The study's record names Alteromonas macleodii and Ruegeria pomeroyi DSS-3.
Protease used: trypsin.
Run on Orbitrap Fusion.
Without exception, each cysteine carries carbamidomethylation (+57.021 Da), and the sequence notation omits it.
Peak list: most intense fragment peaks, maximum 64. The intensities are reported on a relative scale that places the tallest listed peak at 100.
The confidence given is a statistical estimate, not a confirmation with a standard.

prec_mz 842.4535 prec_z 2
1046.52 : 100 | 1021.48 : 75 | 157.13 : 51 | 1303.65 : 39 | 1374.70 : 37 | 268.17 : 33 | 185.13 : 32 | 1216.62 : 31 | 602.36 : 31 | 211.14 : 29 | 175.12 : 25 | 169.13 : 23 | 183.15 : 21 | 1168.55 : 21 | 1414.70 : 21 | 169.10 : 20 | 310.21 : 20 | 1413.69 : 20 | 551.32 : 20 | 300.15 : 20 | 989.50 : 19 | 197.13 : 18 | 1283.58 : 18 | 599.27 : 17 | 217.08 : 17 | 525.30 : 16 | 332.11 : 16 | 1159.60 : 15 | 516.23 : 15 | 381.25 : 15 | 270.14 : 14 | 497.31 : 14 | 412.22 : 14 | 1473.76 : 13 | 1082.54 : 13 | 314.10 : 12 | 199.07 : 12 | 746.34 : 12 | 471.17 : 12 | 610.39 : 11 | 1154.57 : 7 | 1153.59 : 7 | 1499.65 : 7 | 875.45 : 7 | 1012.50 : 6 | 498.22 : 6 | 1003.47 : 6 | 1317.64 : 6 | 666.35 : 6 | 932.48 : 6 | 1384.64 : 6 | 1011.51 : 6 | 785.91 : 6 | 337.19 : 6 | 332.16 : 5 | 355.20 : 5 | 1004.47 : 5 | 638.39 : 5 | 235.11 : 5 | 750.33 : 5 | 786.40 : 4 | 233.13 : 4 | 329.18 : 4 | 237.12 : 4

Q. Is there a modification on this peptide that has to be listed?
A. No modification to report.

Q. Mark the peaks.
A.
175.12 → y1 +R
602.36 → y6
875.45 → y9 +SAD
932.48 → y10 +G
989.50 → y11 +G
1046.52 → y12 +G
1159.60 → y13 +I
1216.62 → y14 +G
1303.65 → y15 +S
1374.70 → y16 +A
1473.76 → y17 +V
785.91 → y18^2 +P
211.14 → b2 +LP
310.21 → b3 +V
381.25 → b4 +A
525.30 → b6 +SG
638.39 → b7 +I
1082.54 → b13
1153.59 → b14 +A
183.15 → a2
497.31 → a6
610.39 → a7
169.13 → PV-CO internal
197.13 → PV internal
268.17 → PVA internal
329.18 → ASGI internal
355.20 → PVAS internal
412.22 → PVASG internal

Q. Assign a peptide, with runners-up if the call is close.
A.
  LPVASGIGGGSADAAATLR	almost certain, 99%
Looks chimeric with: ALDTDFPEEDKFEK, 2+, precursor 842.39. Ions: b2 185.13, b3 300.15, b5 516.23, y4 551.32, y5 666.35, y8 1021.48, y9 1168.55, y12 1499.65